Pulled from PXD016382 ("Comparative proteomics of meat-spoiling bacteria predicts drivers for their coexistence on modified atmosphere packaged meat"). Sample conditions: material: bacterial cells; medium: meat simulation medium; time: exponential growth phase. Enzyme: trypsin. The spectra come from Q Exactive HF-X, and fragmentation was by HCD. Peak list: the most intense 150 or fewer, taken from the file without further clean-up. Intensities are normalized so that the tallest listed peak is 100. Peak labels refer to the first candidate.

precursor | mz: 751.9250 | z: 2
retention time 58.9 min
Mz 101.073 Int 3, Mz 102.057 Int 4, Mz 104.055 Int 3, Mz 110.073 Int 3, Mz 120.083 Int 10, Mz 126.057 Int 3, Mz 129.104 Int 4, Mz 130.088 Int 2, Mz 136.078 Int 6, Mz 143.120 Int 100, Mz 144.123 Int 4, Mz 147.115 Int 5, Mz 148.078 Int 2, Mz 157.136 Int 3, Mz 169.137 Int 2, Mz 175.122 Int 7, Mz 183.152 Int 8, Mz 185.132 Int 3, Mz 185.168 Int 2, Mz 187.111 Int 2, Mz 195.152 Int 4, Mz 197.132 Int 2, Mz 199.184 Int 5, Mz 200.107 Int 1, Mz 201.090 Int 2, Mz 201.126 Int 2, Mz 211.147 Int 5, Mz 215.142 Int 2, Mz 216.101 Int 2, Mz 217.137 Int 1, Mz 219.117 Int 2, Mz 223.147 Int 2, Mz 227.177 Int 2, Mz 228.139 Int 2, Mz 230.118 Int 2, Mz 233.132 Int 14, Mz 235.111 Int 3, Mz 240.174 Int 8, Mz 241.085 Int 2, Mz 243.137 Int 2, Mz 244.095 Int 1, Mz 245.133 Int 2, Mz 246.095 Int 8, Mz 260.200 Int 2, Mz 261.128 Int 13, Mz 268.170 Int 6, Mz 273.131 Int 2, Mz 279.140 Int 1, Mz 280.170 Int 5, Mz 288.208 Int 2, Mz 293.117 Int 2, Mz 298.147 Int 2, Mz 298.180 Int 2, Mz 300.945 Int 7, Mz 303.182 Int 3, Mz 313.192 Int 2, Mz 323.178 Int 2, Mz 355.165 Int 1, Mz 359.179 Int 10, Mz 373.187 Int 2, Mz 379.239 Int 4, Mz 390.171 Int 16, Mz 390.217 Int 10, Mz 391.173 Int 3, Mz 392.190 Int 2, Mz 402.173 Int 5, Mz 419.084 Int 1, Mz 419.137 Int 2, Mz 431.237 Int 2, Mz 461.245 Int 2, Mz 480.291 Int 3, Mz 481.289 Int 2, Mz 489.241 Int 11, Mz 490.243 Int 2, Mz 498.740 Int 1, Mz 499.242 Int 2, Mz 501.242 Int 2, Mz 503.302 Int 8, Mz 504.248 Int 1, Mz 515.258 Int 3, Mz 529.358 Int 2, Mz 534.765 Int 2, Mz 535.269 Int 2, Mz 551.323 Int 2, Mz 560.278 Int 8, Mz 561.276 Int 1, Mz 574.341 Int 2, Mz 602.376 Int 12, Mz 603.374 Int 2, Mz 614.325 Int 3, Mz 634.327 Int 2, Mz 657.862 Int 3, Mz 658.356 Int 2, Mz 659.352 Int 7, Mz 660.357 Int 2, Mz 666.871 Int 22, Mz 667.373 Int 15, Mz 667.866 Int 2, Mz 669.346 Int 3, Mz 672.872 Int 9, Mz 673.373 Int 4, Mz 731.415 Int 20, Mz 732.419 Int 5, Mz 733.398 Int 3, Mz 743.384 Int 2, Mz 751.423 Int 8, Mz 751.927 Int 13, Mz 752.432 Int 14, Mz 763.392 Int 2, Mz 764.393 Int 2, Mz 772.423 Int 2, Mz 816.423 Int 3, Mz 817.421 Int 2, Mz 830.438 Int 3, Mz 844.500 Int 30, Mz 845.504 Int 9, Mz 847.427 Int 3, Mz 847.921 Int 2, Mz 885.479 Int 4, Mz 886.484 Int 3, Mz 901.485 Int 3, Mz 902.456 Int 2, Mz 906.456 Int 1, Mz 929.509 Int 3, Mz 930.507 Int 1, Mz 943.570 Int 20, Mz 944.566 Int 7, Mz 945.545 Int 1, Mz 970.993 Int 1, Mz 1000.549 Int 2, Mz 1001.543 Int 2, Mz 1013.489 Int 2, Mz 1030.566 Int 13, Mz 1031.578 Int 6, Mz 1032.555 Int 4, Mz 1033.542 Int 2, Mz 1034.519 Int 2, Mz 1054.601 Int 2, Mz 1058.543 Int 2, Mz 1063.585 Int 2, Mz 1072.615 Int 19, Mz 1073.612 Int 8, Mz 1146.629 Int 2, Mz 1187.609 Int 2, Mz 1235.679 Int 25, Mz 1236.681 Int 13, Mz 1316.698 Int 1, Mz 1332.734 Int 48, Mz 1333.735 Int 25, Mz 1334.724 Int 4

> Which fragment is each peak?
y1 175.122, y2 303.182, y3 390.217, y4 503.302, y5 602.376, y6 731.415, y7 844.500, y8 943.570, y9 1072.615, y10 1235.679, y11 1332.734, y11(2+) 666.871, b2 268.170, b3 431.237, b4 560.278, b5 659.352, b7 901.485, b8 1000.549, y3-NH3 373.187, y9-H2O 1054.601, y11-H2O(2+) 657.862, y11-NH3(2+) 658.356, a1 143.120, a2 240.174, precursor(2+) 751.927, int IS 201.126, int LE-CO 215.142, int SQ 216.101, int PY-CO 233.132, int LE 243.137, int PY 261.128, int YE 293.117, int PYE 390.171, int YEV 392.190, int PYEV 489.241, imm(Q) 101.073, imm(E) 102.057, imm(Y) 136.078, a1 M+1 144.123, int PYE M+1 391.173, int PYEV M+1 490.243, b4 M+1 561.276, y5 M+1 603.374, b5 M+1 660.357, y11(2+) M+1 667.373, y6 M+1 732.419, precursor(2+) M+1 752.432, y7 M+1 845.504, y8 M+1 944.566, y9 M+1 1073.612, y10 M+1 1236.681, y11 M+1 1333.735

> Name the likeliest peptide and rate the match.
(cam)-IPYEVLEVISQR
Conf.: probable

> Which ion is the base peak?
m/z 143.120 represents a1, namely the first residue (I), charge 1+, minus CO.